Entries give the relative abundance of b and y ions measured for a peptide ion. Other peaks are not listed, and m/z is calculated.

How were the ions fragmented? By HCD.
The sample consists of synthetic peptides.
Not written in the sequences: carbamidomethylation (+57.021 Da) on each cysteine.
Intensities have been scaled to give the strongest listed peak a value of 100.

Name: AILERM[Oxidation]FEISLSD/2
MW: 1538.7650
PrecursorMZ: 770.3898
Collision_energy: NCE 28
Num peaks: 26
134.045 5 y(1)
185.128 17 b(2)
221.077 100 y(2)
298.213 6 b(3)
334.161 21 y(3)
421.193 22 y(4)
427.255 2 b(4)
439.234 3 b(7)(2+)
503.755 45 b(8)(2+)
534.277 9 y(5)
560.297 27 b(9)(2+)
583.356 4 b(5)
603.813 45 b(10)(2+)
660.355 5 b(11)(2+)
663.320 2 y(6)
678.329 2 y(11)(2+)
703.871 19 b(12)(2+)
730.392 5 b(6)
877.460 13 b(7)
1006.503 61 b(8)
1113.525 2 y(9)
1119.587 75 b(9)
1206.619 46 b(10)
1242.567 4 y(10)
1319.703 26 b(11)
1355.651 5 y(11)

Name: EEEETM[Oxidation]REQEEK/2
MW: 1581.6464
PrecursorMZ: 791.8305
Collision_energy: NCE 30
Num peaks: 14
147.113 89 y(1)
259.092 52 b(2)
276.155 100 y(2)
388.135 18 b(3)
405.198 19 y(3)
533.257 14 y(4)
533.745 14 y(8)(2+)
598.267 22 y(9)(2+)
662.788 100 y(10)(2+)
818.400 17 y(6)
1050.404 20 b(8)
1178.463 44 b(9)
1307.506 67 b(10)
1436.548 49 b(11)

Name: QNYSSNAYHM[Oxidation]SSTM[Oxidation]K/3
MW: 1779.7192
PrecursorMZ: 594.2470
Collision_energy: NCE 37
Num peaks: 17
147.113 99 y(1)
243.109 58 b(2)
294.148 51 y(2)
406.172 21 b(3)
427.181 26 y(7)(2+)
482.228 27 y(4)
508.712 19 y(8)(2+)
544.231 20 y(9)(2+)
569.260 100 y(5)
601.252 9 y(10)(2+)
644.768 41 y(11)(2+)
688.284 27 y(12)(2+)
694.279 19 b(6)
716.295 46 y(6)
853.354 45 y(7)
1016.418 19 y(8)
1087.455 7 y(9)

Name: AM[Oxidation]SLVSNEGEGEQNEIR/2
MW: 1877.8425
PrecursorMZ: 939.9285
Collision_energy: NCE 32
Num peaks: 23
175.119 13 y(1)
219.080 28 b(2)
288.203 14 y(2)
306.112 37 b(3)
417.246 5 y(3)
419.196 18 b(4)
518.264 7 b(5)
531.289 9 y(4)
605.296 2 b(6)
659.347 12 y(5)
681.300 1 y(12)(2+)
719.339 1 b(7)
788.390 5 y(6)
845.411 33 y(7)
848.382 4 b(8)
974.454 9 y(8)
1031.475 53 y(9)
1160.518 20 y(10)
1274.561 26 y(11)
1361.593 100 y(12)
1460.661 36 y(13)
1573.745 5 y(14)
1660.777 12 y(15)

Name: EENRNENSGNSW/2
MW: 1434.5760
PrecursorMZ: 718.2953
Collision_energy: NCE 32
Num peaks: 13
205.097 87 y(1)
292.129 100 y(2)
487.202 14 b(8)(2+)
529.237 18 b(4)
550.226 10 y(5)
616.250 10 b(11)(2+)
643.279 18 b(5)
772.322 53 b(6)
886.365 73 b(7)
973.397 42 b(8)
1030.418 61 b(9)
1144.461 90 b(10)
1231.493 30 b(11)

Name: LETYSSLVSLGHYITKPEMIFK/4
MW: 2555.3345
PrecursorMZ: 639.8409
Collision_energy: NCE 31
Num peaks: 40
147.113 14 y(1)
243.134 100 b(2)
294.181 21 y(2)
344.182 17 b(3)
382.704 10 y(6)(2+)
407.265 3 y(3)
469.588 3 y(11)(3+)
488.595 5 y(12)(3+)
497.276 2 y(8)(2+)
507.245 3 b(4)
526.290 3 y(13)(3+)
538.306 7 y(4)
553.818 2 y(9)(2+)
555.301 13 y(14)(3+)
588.324 11 y(15)(3+)
598.321 2 b(16)(3+)
626.018 4 y(16)(3+)
635.349 15 y(10)(2+)
655.029 6 y(17)(3+)
681.309 3 b(6)
684.040 18 y(18)(3+)
703.879 13 y(11)(2+)
732.389 34 y(12)(2+)
738.394 10 y(19)(3+)
764.401 31 y(6)
772.077 11 y(20)(3+)
788.931 18 y(13)(2+)
794.393 3 b(7)
832.447 97 y(14)(2+)
881.982 64 y(15)(2+)
892.496 6 y(7)
893.461 4 b(8)
938.524 18 y(16)(2+)
982.040 30 y(17)(2+)
993.544 11 y(8)
1025.556 75 y(18)(2+)
1106.628 9 y(9)
1107.087 8 y(19)(2+)
1269.691 9 y(10)
1463.771 2 y(12)

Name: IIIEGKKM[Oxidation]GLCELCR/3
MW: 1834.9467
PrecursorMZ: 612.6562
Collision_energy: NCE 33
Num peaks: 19
175.119 12 y(1)
227.175 51 b(2)
335.150 4 y(2)
340.259 3 b(3)
369.157 1 y(5)(2+)
448.234 7 y(3)
577.276 7 y(4)
591.775 11 y(9)(2+)
655.823 6 y(10)(2+)
684.333 43 y(11)(2+)
737.307 17 y(5)
748.855 39 y(12)(2+)
805.397 100 y(13)(2+)
850.391 4 y(6)
861.939 17 y(14)(2+)
907.412 17 y(7)
1054.448 11 y(8)
1182.543 7 y(9)
1367.659 1 y(11)